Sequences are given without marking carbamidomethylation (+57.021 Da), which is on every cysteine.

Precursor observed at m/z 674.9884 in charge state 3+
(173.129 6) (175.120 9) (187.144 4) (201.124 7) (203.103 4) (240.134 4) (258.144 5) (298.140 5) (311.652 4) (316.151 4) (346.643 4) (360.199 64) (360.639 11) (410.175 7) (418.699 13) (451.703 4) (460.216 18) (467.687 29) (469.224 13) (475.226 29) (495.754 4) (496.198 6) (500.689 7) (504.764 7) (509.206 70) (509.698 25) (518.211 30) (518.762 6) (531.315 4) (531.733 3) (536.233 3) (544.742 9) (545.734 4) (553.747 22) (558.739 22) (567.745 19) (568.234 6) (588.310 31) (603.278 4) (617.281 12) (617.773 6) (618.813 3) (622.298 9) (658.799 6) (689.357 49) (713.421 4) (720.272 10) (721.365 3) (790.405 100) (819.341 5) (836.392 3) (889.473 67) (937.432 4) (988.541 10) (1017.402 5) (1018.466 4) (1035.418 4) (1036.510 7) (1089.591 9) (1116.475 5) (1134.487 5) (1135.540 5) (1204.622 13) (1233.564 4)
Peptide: KES[+79.9663]GTHVDTVVTTIDGQR, toss-up; or KESGT[+79.9663]HVDTVVTTIDGQR, toss-up
Organism: Caenorhabditis elegans
Precursor neutral mass: 2021.943 Da
Marked peaks for the leading candidate:
  175.120 y1
  360.199 y3
  475.226 y4
  588.310 y5
  689.357 y6
  790.405 y7
  889.473 y8
  988.541 y9
  1089.591 y10
  1204.622 y11
  258.144 b2
  720.272 b6
  360.639 b6++
  819.341 b7
  410.175 b7++
  467.687 b8++
  1035.418 b9
  518.211 b9++
  1134.487 b10
  567.745 b10++
  617.281 b11++
  240.134 b2-H2O
  622.298 b6-H3PO4
  311.652 b6-H3PO4++
  721.365 b7-H3PO4
  836.392 b8-H3PO4
  418.699 b8-H3PO4++
  937.432 b9-H3PO4
  1017.402 b9-H2O
  469.224 b9-H3PO4++
  509.206 b9-H2O++
  509.698 b9-NH3++
  1036.510 b10-H3PO4
  1116.475 b10-H2O
  518.762 b10-H3PO4++
  558.739 b10-H2O++
  618.813 b12-H3PO4++
  658.799 b12-H2O++
  173.129 internal TV-CO
  201.124 internal TV
  203.103 internal TT
  298.140 internal VDT-H2O
  316.151 internal VDT

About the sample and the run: The sample comes from Caenorhabditis elegans. Recorded for this sample: material: whole animals, neuronal proteins labelled by TurboID; genotype: pan-neuronal pkc-1(A160E) gain of function; pan-neuronal TurboID; time: young adult; extract: streptavidin-enriched proteins, phosphopeptides. The proteins were cleaved with trypsin. How were the spectra acquired? On Q Exactive HF, using HCD.